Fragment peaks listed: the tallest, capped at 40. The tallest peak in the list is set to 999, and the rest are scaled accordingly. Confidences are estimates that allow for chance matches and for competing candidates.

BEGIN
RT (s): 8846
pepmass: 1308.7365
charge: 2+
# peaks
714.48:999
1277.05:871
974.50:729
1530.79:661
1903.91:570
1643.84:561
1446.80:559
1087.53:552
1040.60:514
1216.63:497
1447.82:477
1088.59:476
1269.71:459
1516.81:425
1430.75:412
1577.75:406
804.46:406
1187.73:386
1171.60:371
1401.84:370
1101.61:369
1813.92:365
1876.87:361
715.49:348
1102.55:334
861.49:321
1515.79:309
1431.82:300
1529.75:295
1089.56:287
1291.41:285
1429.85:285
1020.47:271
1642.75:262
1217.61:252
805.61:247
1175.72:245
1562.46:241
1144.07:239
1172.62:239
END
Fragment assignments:
y4	714.48
y7 +EEE	1101.61
y8 +D	1216.63
y11 +SLL	1529.75
y12 +I	1642.75
b6	804.46
b7 +G	861.49
b8 +I	974.50
b9 +I	1087.53
b13	1515.79
b11-H2O	1269.71
y4 M+1	715.49
b6 M+1	805.61
b9 M+1	1088.59
y8 M+1	1217.61
Peptide: (+229.16)-MITSAAGIISLLDEEEPQLK(+229.16) (0.90)
Formula: C110[13C]8H200N24[15N]2O37S | Monoisotopic mass: 2615.4498 Da | Share of listed intensity explained: 39% | Bond coverage: 7 of 19 | From protein: 26S proteasome non-ATPase regulatory subunit 1 (Psmd1, Q3TXS7) | Measured neutral mass: 2615.458 Da | Residues whose order the peaks leave open: M1-A6, S10-L12, P17-K20

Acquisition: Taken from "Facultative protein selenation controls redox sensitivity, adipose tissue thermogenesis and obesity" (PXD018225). Species of origin: Mus musculus. Enzyme: trypsin. Mass spectrometer LTQ Orbitrap Velos, fragmentation CID. Low-resolution MS/MS; allow 0.5 m/z on fragment masses.